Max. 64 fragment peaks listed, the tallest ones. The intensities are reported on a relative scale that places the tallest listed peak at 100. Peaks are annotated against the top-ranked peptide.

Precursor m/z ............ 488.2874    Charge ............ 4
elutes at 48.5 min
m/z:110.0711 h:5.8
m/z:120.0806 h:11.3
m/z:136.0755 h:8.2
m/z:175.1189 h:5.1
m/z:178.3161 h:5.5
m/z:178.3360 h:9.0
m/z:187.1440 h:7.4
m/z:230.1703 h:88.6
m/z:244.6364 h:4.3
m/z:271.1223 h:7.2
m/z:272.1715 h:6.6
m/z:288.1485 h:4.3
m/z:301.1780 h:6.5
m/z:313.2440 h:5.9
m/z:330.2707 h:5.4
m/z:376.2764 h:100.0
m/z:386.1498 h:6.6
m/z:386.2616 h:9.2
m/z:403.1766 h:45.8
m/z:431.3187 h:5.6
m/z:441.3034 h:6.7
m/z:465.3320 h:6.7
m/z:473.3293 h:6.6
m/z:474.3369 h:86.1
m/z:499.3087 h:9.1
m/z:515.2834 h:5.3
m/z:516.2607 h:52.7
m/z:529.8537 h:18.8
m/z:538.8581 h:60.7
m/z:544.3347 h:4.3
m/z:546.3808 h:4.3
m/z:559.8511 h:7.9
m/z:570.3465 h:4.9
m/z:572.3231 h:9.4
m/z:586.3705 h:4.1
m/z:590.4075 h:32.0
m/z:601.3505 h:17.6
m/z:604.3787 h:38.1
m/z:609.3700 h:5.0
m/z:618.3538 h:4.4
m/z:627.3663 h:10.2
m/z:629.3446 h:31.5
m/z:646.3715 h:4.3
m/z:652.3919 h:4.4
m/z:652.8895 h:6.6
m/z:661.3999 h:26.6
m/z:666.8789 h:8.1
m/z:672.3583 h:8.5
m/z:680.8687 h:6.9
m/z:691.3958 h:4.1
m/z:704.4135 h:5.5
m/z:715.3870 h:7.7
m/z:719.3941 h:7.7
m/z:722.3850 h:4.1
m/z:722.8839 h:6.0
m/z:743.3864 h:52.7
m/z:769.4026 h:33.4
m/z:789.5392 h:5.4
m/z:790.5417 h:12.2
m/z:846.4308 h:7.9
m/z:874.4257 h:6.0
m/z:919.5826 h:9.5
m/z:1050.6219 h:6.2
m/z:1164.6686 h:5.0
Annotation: {"376.2764": "y1", "590.4075": "y3", "474.3369": "y4(2+)", "538.8581": "y5(2+)", "604.3787": "y6(2+)", "661.3999": "y7(2+)", "288.1485": "b2", "403.1766": "b3", "516.2607": "b4", "629.3446": "b5", "743.3864": "b6", "874.4257": "b7", "680.8687": "b9(2+)", "465.3320": "y4-18(2+)", "529.8537": "y5-18(2+)", "652.3919": "y7-18(2+)", "652.8895": "y7-17(2+)", "271.1223": "b2-17", "386.1498": "b3-17", "672.3583": "b9-17(2+)", "722.3850": "b10-18(2+)", "722.8839": "b10-17(2+)", "601.3505": "a5", "846.4308": "a7", "719.3941": "internal-MEK[TMT6plex]T", "230.1703": "cleaved tag"}
Best match: MRDILNMEK[TMT6plex]TLK[TMT6plex] (confidence 0.99)
Calculated mass: 1949.1208 Da; Mass error: -0.1 ppm; Bond coverage: 9 of 11; Observed mass: 1949.120 Da; Residues whose order the peaks leave open: M1-R2, T10-L11

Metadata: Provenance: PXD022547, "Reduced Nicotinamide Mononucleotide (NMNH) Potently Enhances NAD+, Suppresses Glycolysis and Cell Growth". The sample was prepared from Homo sapiens. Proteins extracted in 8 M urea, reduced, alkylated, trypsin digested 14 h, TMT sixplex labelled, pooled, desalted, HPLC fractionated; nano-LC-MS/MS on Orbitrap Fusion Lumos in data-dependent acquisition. Sample conditions: material: cultured cells. For digestion, trypsin was used. Fragment spectra were generated by HCD and measured on Orbitrap Fusion Lumos.